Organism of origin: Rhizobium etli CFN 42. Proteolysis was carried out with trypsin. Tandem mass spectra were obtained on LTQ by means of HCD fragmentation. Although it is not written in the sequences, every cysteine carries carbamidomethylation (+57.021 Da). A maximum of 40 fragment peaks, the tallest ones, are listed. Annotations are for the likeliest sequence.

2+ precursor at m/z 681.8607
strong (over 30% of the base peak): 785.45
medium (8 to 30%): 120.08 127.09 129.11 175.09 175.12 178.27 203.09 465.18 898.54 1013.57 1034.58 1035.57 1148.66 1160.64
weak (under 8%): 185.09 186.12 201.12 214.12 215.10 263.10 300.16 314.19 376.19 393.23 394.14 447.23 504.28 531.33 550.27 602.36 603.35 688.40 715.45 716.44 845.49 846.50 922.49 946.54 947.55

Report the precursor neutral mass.
Multiplying (m/z − 1.00728) by 2 gives a neutral mass of 1361.707 Da.

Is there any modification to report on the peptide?
Nope.

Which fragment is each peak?
785.45 → y7
1013.57 → y9
1160.64 → y10
175.12 → y1
175.09 → a2
120.08 → immonium F
898.54 → y8
203.09 → b2
465.18 → b4
393.23 → y7++
394.14 → int MFD
263.10 → int FD
688.40 → y6
376.19 → int FDL
504.28 → y4

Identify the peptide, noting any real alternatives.
AMFDLPALTIDR [almost certain, 99%]

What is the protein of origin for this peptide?
Purine nucleoside phosphorylase (RHE_CH03020, Q2K5U9), residues 222 to 233.

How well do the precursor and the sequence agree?
theoretical_mz=681.8579; error=+4.1 ppm.